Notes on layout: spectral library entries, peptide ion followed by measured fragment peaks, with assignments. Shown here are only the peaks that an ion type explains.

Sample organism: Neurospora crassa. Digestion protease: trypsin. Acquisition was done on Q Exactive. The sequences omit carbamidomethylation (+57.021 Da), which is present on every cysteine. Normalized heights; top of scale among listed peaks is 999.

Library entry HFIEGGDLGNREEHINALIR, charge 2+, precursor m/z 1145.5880
110.072	344	imm. H
120.082	40	imm. F
158.093	44	y1-NH3
175.119	559	y1
257.140	321	a2
285.135	529	b2
288.204	34	y2
299.173	44	internal INA
380.210	345	b3-H2O
398.221	104	b3
447.224	39	internal FIEG
472.329	106	y4
527.263	128	b4
586.367	138	y5
699.458	85	y6
756.335	310	b7
759.416	78	y13-NH3²⁺
767.927	999	y13²⁺
796.379	59	b14²⁺
819.495	33	y7-NH3
836.512	336	y7
869.427	32	b8
873.955	38	y16-NH3²⁺
882.462	422	y16²⁺
909.928	141	b16²⁺
936.941	39	b17-NH3²⁺
945.446	126	b17²⁺
965.559	136	y8
1001.992	94	b18²⁺
1058.540	71	b19²⁺
1068.534	31	y19-NH3²⁺
1076.572	81	y9-H2O
1094.600	105	y9
1136.585	255	p-H2O²⁺
1137.081	787	p-NH3²⁺
1196.591	32	b11
1325.629	34	b12
1454.666	115	b13
1517.813	43	y13-NH3
1534.850	183	y13
1591.733	39	b14
1704.842	32	b15
1989.011	35	y18-NH3
Confidence: almost certain, 99%